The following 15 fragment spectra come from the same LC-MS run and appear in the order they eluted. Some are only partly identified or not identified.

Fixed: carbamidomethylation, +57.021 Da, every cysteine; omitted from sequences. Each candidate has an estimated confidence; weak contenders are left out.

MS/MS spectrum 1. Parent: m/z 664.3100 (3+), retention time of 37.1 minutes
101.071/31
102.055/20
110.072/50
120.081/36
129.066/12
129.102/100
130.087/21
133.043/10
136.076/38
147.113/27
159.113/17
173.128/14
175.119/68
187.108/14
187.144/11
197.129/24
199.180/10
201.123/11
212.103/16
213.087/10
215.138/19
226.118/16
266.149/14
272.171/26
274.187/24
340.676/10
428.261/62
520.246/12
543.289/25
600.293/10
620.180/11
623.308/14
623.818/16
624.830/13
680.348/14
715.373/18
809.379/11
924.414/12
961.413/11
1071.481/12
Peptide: [Acetyl]-M[Oxidation]CTLIDKFDEHDGPVR, 90%
Precursor error: +7.9 ppm
Matched intensity: 40%
Protein match: Coatomer subunit alpha (COPA, P53621)
Peak assignments: 175.119: y1+, 274.187: y2+, 428.261: y4+, 543.289: y5+, 680.348: y6+, 340.676: y6++, 924.414: y8+, 1071.481: y9+, 600.293: y10++, 102.055: immonium E, 110.072: immonium H, 120.081: immonium F, 133.043: immonium C(cam)

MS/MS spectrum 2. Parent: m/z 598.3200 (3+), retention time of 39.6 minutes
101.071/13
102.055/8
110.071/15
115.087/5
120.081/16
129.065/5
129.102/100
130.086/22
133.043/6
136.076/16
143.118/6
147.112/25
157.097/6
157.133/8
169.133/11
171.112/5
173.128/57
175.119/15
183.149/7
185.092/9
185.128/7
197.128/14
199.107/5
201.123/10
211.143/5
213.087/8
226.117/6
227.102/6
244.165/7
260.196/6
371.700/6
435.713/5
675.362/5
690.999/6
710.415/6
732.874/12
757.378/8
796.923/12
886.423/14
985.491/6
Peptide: TVKDQDITRFQNSLK, 90%
Precursor error: -5.4 ppm
Matched intensity: 55%
Protein match: Desmoplakin (DSP, P15924)
Peak assignments: 147.112: y1+, 260.196: y2+, 675.362: y11++, 732.874: y12++, 796.923: y13++, 201.123: b2+, 129.102: y1-H2O+, 130.086: y1-NH3+, 173.128: a2+, 101.071: immonium Q, 120.081: immonium F

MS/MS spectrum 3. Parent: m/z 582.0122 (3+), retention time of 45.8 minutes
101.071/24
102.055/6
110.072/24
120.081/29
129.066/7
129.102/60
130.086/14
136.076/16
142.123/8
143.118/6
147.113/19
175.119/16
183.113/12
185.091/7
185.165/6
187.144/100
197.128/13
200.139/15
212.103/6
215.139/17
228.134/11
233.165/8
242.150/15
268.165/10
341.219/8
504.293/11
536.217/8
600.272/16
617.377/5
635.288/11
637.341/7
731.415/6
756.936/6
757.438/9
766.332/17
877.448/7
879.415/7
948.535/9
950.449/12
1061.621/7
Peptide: TIQVLQIEKVESTKK, 90%
Precursor error: +0.3 ppm
Matched intensity: 49%
Protein match: Thyroid receptor-interacting protein 11 (TRIP11, Q15643)
Peak assignments: 147.113: y1+, 948.535: y8+, 1061.621: y9+, 215.139: b2+, 129.102: y1-H2O+, 130.086: y1-NH3+, 756.936: y13-NH3++, 197.128: b2-H2O+, 187.144: a2+, 341.219: internal-IQV, 101.071: immonium Q, 102.055: immonium E, 757.438: y13-NH3++ 13C

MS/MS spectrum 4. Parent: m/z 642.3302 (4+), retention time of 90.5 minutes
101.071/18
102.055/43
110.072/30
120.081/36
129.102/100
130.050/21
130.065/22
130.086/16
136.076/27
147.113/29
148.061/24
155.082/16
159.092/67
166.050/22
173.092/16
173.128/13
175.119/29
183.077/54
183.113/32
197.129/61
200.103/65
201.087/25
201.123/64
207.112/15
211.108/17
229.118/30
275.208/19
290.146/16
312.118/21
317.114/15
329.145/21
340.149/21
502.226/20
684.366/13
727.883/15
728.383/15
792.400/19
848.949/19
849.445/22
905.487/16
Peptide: AQEVEAELLESHQEETNQLLKK, 90%
Precursor error: -0.2 ppm
Matched intensity: 47%
Protein match: Golgin subfamily A member 4 (GOLGA4, Q13439)
Peak assignments: 147.113: y1+, 275.208: y2+, 684.366: y11++, 727.883: y12++, 792.400: y13++, 848.949: y14++, 905.487: y15++, 200.103: b2+, 329.145: b3+, 129.102: y1-H2O+, 130.086: y1-NH3+, 183.077: b2-NH3+, 312.118: b3-NH3+, 101.071: immonium Q, 102.055: immonium E, 110.072: immonium H, 728.383: y12++ 13C, 849.445: y14++ 13C

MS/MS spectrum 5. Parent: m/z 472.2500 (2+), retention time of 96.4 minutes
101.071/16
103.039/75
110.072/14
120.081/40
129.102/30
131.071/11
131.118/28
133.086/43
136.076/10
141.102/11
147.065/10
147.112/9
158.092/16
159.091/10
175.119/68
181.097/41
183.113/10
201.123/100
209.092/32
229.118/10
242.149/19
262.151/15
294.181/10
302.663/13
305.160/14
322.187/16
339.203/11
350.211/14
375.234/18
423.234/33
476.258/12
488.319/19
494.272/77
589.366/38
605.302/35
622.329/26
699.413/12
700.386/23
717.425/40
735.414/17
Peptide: [Gln->pyro-Glu]-QPLQATFR, 90%
Precursor error: -7.3 ppm
Matched intensity: 42%
Protein match: Epiplakin (EPPK1, P58107)
Peak assignments: 175.119: y1+, 322.187: y2+, 423.234: y3+, 494.272: y4+, 735.414: y6+, 209.092: b2+, 158.092: y1-NH3+, 305.160: y2-NH3+, 476.258: y4-H2O+, 302.663: y5-H2O++, 181.097: a2+, 294.181: a3+, 242.149: internal-LQ, 339.203: internal-PLQ, 101.071: immonium Q, 120.081: immonium F

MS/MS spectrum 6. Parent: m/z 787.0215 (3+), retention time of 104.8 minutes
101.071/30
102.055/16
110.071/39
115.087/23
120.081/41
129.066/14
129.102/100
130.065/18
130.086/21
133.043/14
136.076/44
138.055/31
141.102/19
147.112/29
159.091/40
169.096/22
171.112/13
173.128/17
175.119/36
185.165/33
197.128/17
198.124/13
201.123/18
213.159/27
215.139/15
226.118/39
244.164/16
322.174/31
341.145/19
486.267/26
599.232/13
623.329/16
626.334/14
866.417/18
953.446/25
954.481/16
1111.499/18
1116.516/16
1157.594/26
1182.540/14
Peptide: [Gln->pyro-Glu]-QLPAPQDEEWASSDAQHGPQGK, 90%
Precursor error: -3.6 ppm
Matched intensity: 43%
Protein match: Protein AHNAK2 (AHNAK2, Q8IVF2)
Peak assignments: 147.112: y1+, 486.267: y5+, 623.329: y6+, 1111.499: y11+, 1182.540: y12+, 322.174: b3+, 129.102: y1-H2O+, 130.086: y1-NH3+, 197.128: a2+, 341.145: internal-PQD, 599.232: internal-PQDEE, 101.071: immonium Q, 102.055: immonium E, 110.071: immonium H, 159.091: immonium W

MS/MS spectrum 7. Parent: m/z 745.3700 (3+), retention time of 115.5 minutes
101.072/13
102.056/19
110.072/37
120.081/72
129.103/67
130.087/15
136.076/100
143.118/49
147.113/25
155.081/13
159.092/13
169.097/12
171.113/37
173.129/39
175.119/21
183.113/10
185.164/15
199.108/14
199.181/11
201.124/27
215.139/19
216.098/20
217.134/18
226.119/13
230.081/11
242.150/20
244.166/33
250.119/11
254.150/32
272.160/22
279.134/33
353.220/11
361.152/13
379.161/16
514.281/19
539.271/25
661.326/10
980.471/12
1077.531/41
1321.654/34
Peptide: AVTVYTNYPFPGETFNREK as its M+1 isotope, 90%
Matched intensity: 73%
Protein match: Glycogen debranching enzyme (AGL, P35573)
Peak assignments: 147.113: y1+, 980.471: y8+, 1077.531: y9+, 539.271: y9++, 1321.654: y11+, 661.326: y11++, 171.113: b2+, 272.160: b3+, 129.103: y1-H2O+, 130.087: y1-NH3+, 254.150: b3-H2O+, 353.220: b4-H2O+, 143.118: a2+, 244.166: a3+, 155.081: internal-PG, 173.129: internal-VT-CO, 183.113: internal-VT-H2O, 201.124: internal-VT, 216.098: internal-TN, 361.152: internal-YTN-H2O, 379.161: internal-YTN, 102.056: immonium E, 120.081: immonium F, 136.076: immonium Y

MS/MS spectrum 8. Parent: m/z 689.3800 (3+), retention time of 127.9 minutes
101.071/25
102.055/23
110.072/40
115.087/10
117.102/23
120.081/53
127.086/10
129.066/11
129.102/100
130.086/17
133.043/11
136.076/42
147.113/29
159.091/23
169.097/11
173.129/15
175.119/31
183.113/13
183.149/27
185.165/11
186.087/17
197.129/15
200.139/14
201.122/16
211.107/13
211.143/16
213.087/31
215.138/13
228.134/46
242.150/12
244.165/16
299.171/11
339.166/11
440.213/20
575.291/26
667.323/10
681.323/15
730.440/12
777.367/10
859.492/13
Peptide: VQANLGAPDINIEGLDAKVK as its M+1 isotope, 70%; alternatively VQAN[Deamidated]LGAPDINIEGLDAKVK, 10%; alternatively VQANLGAPDIN[Deamidated]IEGLDAKVK, 10%
Protein match: Neuroblast differentiation-associated protein AHNAK (AHNAK, Q09666)
Peak assignments, taking the likeliest candidate: 147.113: y1+, 730.440: y7+, 859.492: y8+, 228.134: b2+, 299.171: b3+, 129.102: y1-H2O+, 130.086: y1-NH3+, 211.107: b2-NH3+, 200.139: a2+, 101.071: immonium Q, 102.055: immonium E

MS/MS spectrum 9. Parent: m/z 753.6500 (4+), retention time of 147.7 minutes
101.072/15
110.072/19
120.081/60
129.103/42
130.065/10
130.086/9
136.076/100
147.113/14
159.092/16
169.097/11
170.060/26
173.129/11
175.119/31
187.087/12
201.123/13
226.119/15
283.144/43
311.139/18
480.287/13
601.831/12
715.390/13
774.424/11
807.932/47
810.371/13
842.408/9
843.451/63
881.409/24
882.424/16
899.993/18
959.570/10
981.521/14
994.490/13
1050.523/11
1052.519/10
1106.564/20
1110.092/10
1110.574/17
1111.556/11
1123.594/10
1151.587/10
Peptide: FYEPQKGSIYLAGQNIQDVSLESLRR, 90%
Precursor error: +6.5 ppm
Matched intensity: 63%
Protein match: Iron-sulfur clusters transporter ABCB7, mitochondrial (ABCB7, O75027)
Peak assignments: 175.119: y1+, 959.570: y8+, 480.287: y8++, 601.831: y10++, 715.390: y12++, 807.932: y14++, 843.451: y15++, 899.993: y16++, 981.521: y17++, 1110.092: y20++, 311.139: b2+, 1050.523: b9+, 1111.556: b20-NH3++, 283.144: a2+, 173.129: internal-SI-CO, 201.123: internal-SI, 226.119: internal-PQ, 101.072: immonium Q, 120.081: immonium F, 136.076: immonium Y

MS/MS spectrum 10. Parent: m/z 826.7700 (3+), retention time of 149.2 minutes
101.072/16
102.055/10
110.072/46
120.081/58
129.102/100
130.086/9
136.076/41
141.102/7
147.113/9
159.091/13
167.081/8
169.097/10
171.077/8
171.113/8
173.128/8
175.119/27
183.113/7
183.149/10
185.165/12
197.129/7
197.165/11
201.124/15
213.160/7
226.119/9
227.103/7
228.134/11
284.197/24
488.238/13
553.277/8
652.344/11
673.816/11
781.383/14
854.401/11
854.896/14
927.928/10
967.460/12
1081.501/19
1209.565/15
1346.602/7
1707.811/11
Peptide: KLGLLVFPYTHQNWEVQYSR, 99%
Precursor error: +1.1 ppm
Matched intensity: 65%
Protein match: Protein YIF1A (YIF1A, O95070)
Peak assignments: 175.119: y1+, 553.277: y4+, 652.344: y5+, 781.383: y6+, 967.460: y7+, 1081.501: y8+, 1209.565: y9+, 1346.602: y10+, 673.816: y10++, 1707.811: y13+, 854.401: y13++, 927.928: y14++, 141.102: b3-H2O++, 171.113: internal-LG, 185.165: internal-LV-CO, 213.160: internal-LV, 228.134: internal-VQ, 284.197: internal-LGL, 101.072: immonium Q, 102.055: immonium E, 110.072: immonium H, 120.081: immonium F, 136.076: immonium Y, 159.091: immonium W, 854.896: y13++ 13C

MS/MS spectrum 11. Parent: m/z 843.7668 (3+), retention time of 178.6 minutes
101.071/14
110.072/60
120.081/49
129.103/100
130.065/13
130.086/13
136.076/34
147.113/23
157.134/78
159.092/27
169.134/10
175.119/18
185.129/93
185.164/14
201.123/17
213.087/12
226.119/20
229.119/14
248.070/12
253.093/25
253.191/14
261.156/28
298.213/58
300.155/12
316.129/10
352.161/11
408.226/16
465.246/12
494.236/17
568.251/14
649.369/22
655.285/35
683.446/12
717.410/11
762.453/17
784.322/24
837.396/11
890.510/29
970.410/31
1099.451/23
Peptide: ALLVHDLQKLDALEWESCFNK, 99%
Precursor error: +2.1 ppm
Matched intensity: 82%
Protein match: Golgi-specific brefeldin A-resistance guanine nucleotide exchange factor 1 (GBF1, Q92538)
Peak assignments: 147.113: y1+, 261.156: y2+, 408.226: y3+, 568.251: y4+, 655.285: y5+, 970.410: y7+, 1099.451: y8+, 185.129: b2+, 298.213: b3+, 649.369: b6+, 762.453: b7+, 890.510: b8+, 129.103: y1-H2O+, 130.086: y1-NH3+, 157.134: a2+, 201.123: internal-DL-CO, 229.119: internal-DL, 248.070: internal-SC, 253.093: internal-HD, 300.155: internal-LDA, 316.129: internal-EW, 352.161: internal-VHD, 465.246: internal-LVHD, 494.236: internal-HDLQ, 101.071: immonium Q, 110.072: immonium H, 120.081: immonium F, 159.092: immonium W

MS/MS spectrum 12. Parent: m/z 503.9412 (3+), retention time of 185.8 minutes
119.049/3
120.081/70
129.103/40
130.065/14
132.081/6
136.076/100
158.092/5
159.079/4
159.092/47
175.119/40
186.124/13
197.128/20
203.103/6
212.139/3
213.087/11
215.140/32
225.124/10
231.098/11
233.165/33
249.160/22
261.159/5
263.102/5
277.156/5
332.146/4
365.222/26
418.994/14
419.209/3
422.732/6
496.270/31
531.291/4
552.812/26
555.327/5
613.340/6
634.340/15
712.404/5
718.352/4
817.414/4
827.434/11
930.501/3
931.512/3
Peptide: ELYLFDVLRADR, 90%
Precursor error: +2.0 ppm
Matched intensity: 67%
Peak assignments: 175.119: y1+, 365.222: y6++, 422.732: y7++, 496.270: y8++, 552.812: y9++, 634.340: y10++, 158.092: y1-NH3+, 613.340: y5-NH3+, 712.404: y6-NH3+, 827.434: y7-NH3+, 225.124: b2-H2O+, 215.140: a2+, 233.165: internal-LF-CO, 249.160: internal-LY-CO, 261.159: internal-LF, 263.102: internal-FD, 277.156: internal-LY, 120.081: immonium F, 136.076: immonium Y

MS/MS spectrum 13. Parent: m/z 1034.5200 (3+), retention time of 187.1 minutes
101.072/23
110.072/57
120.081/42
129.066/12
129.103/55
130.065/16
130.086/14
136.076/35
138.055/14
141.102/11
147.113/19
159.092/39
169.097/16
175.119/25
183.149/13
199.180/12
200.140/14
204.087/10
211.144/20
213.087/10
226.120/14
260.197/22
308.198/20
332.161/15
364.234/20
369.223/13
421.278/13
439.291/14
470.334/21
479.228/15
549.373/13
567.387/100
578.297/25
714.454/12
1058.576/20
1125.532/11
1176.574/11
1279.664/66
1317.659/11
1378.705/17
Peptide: ILHGFKDQVGEDNWQQFSEQFPPLLK as its M+1 isotope, 25%; alternatively ILHGFKDQVGEDNWQQ[Deamidated]FSEQFPPLLK, 15%; alternatively ILHGFKDQVGEDN[Deamidated]WQQFSEQFPPLLK, 15%; alternatively ILHGFKDQVGEDNWQ[Deamidated]QFSEQFPPLLK, 15%; alternatively anything else, 30%
Peak assignments, taking the likeliest candidate: 147.113: y1+, 260.197: y2+, 470.334: y4+, 567.387: y5+, 714.454: y6+, 364.234: b3+, 129.103: y1-H2O+, 130.086: y1-NH3+, 199.180: a2+, 183.149: internal-PL-CO, 211.144: internal-PL, 308.198: internal-PPL, 421.278: internal-PPLL, 101.072: immonium Q, 110.072: immonium H, 120.081: immonium F, 159.092: immonium W

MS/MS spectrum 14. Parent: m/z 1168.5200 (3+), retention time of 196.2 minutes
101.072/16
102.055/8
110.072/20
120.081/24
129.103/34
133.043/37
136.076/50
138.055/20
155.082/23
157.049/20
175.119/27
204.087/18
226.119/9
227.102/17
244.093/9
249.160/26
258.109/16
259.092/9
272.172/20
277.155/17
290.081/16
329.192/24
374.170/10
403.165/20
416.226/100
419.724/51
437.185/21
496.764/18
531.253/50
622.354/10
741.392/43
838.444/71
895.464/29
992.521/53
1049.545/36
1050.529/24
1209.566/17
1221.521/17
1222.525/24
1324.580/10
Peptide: YLCSCPPGTLGVLCEINEDDCGPGPPLDSGPR as its M+1 isotope, 90%
Matched intensity: 73%
Protein match: Neurogenic locus notch homolog protein 3 (NOTCH3, Q9UM47)
Peak assignments: 175.119: y1+, 272.172: y2+, 329.192: y3+, 416.226: y4+, 531.253: y5+, 741.392: y7+, 838.444: y8+, 419.724: y8++, 895.464: y9+, 992.521: y10+, 496.764: y10++, 1049.545: y11+, 1209.566: y12+, 1324.580: y13+, 277.155: b2+, 437.185: b3+, 249.160: a2+, 155.082: internal-PG, 244.093: internal-NE, 290.081: internal-CE, 403.165: internal-LCE, 102.055: immonium E, 133.043: immonium C(cam), 136.076: immonium Y

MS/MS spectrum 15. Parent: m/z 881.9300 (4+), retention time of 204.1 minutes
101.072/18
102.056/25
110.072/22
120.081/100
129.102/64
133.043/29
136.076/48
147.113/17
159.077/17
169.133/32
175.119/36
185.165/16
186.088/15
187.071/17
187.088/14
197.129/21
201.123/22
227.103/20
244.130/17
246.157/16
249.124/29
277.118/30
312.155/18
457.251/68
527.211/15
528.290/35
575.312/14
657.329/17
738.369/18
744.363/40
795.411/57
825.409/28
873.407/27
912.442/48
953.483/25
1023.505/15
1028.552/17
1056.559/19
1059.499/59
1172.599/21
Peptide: EFLPEGQDIGAFVAEQKVEYTLGEESEAPGQR as its M+1 isotope, 60%; alternatively anything else, 40%
Peak assignments: 175.119: y1+, 457.251: y4+, 528.290: y5+, 657.329: y6+, 744.363: y7+, 873.407: y8+, 277.118: b2+, 102.056: a1+, 249.124: a2+, 527.211: internal-PEGQD, 101.072: immonium Q, 120.081: immonium F, 136.076: immonium Y

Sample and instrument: The sample analysed here came from Homo sapiens. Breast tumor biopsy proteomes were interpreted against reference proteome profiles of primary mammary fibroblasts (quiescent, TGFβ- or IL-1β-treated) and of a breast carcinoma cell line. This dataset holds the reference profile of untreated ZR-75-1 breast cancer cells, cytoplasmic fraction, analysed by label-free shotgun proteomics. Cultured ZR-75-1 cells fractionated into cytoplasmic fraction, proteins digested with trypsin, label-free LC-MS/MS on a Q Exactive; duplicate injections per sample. Sample details: strain: ZR-75-1; material: cultured breast cancer cells; health: breast carcinoma cell line; method: label-free LC-MS/MS, Q Exactive. Proteolytic enzyme: trypsin. Note that fragmentation was by HCD.